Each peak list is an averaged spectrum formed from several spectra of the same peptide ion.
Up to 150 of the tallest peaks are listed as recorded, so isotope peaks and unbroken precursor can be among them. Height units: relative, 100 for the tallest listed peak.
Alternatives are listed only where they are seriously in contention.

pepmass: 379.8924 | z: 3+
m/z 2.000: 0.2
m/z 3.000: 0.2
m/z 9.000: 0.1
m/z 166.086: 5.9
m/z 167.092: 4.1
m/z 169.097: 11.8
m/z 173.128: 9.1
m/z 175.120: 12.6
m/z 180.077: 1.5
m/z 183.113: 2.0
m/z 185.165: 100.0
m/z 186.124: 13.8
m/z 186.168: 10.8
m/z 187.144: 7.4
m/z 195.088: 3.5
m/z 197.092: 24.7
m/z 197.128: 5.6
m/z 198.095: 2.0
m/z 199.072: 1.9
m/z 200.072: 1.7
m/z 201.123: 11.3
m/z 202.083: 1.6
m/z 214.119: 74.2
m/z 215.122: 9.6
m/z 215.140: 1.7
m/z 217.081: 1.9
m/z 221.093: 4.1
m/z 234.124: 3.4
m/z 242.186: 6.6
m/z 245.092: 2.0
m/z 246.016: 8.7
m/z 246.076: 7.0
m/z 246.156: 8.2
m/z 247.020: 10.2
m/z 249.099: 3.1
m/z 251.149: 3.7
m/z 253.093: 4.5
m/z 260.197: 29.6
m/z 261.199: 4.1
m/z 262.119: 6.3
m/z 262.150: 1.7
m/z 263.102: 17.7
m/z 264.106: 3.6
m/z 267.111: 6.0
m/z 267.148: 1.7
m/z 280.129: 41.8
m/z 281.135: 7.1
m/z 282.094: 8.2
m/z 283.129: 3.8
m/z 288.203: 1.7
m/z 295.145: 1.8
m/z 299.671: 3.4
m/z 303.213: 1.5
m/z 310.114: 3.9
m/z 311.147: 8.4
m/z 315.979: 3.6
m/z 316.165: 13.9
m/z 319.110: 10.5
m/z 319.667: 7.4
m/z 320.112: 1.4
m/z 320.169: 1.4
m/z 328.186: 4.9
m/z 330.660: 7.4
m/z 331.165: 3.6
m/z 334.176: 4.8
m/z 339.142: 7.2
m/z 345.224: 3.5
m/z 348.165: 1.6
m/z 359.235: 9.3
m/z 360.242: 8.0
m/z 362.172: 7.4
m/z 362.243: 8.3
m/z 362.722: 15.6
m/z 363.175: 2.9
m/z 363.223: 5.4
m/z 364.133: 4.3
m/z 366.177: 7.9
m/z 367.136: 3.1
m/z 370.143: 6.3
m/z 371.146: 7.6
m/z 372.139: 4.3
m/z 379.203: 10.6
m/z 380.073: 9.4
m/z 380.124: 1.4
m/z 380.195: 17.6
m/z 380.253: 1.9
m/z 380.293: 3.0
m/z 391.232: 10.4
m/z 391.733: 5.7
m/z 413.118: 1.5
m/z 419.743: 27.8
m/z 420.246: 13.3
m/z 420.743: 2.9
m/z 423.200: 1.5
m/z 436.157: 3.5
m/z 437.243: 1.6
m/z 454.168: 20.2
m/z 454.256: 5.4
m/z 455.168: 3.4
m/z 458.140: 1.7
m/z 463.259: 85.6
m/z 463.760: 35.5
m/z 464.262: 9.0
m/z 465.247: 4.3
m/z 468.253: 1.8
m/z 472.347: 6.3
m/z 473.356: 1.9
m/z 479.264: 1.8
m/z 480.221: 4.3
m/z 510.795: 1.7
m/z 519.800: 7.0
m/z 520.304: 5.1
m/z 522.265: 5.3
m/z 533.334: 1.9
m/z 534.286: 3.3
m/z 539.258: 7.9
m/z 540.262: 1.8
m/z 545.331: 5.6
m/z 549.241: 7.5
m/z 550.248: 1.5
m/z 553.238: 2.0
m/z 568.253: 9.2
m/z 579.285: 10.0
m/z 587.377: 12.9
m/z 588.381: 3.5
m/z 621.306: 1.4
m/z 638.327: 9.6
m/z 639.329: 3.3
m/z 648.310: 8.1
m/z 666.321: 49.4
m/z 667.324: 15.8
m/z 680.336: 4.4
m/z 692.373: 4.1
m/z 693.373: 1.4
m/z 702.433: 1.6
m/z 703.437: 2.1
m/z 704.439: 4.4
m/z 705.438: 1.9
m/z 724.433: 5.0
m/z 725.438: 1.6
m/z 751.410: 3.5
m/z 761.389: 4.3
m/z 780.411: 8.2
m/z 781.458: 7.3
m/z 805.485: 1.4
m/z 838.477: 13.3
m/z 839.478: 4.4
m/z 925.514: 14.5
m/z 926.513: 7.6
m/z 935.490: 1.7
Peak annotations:
y2: 260.197
y4: 472.347
y5: 587.377
y6: 724.433
y6 2+: 362.722
y7: 781.458
y7 2+: 391.232
y8: 838.477
y8 2+: 419.743
y9: 925.514
y9 2+: 463.259
y10 2+: 519.800
b7: 666.321
y2-H2O: 242.186
y9-H2O 2+: 454.256
y10-H2O 2+: 510.795
b6-H2O 2+: 267.148
b7-H2O: 648.310
b8-H2O: 761.389
a2: 185.165
a7: 638.327
SGG internal: 202.083
GHD internal: 310.114
DLV internal: 328.186
SGGH internal: 339.142
HDL internal: 366.177
GGHD internal: 367.136
GHDL internal: 423.200
HDLV internal: 465.247
a2 13C: 186.168
y2 13C: 261.199
y6 2+ 13C: 363.223
y7 2+ 13C: 391.733
y8 2+ 13C: 420.246
y8 2+ 13C2: 420.743
y9 2+ 13C: 463.760
y9 2+ 13C2: 464.262
y4 13C: 473.356
y10 2+ 13C: 520.304
y5 13C: 588.381
a7 13C: 639.329
b7 13C: 667.324
y6 13C: 725.438
y8 13C: 839.478
y9 13C: 926.513
Sequence: VISGGHDLVLK - confident
Modifications: none
Monoisotopic mass: 1136.6554 Da
From protein: Universal stress protein E (uspE, P0AAC0)
Species: Escherichia coli
Residues the ladder does not order: L8-V9, L10-K11

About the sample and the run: Source species: Escherichia coli. Note that fragmentation was by HCD.